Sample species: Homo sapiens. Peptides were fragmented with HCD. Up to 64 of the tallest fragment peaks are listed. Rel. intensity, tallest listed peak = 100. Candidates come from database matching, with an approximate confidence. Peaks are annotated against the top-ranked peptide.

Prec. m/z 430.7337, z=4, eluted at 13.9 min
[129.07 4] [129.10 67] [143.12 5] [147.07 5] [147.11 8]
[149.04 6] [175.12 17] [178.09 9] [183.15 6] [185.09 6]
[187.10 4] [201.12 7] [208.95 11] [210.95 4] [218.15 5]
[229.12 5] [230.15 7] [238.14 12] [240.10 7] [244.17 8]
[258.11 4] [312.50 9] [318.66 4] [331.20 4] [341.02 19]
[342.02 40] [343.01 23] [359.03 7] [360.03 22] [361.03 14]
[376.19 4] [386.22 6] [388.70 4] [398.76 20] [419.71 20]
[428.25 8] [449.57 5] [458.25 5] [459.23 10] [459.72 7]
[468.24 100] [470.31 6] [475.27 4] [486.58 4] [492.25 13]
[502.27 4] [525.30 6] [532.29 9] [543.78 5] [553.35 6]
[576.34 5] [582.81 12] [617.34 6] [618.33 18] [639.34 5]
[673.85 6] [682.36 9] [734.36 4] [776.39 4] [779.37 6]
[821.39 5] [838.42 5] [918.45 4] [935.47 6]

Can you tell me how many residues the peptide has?
15 residues long.

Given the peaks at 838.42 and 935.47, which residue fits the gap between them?
Peak-to-peak difference 97.05; matches proline (P), residue mass 97.05.

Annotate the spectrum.
y1 at 175.12, y4 2+ at 238.14, y8 3+ at 312.50, y6 2+ at 376.19, y7 2+ at 419.71, y4-NH3 at 458.25, y8-H2O 2+ at 459.23, y8-NH3 2+ at 459.72, y8 2+ at 468.24, y4 at 475.27, y9 2+ at 532.29, y10 2+ at 582.81, y11 2+ at 618.33, y12-NH3 2+ at 673.85, y12 2+ at 682.36, y6-NH3 at 734.36, y7-NH3 at 821.39, y7 at 838.42, y8-NH3 at 918.45, y8 at 935.47

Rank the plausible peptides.
KVEQATKPSFESGRR (confidence 99%)

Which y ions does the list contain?
y1, y4, y6, y7, y8, y9, y10, y11 and y12.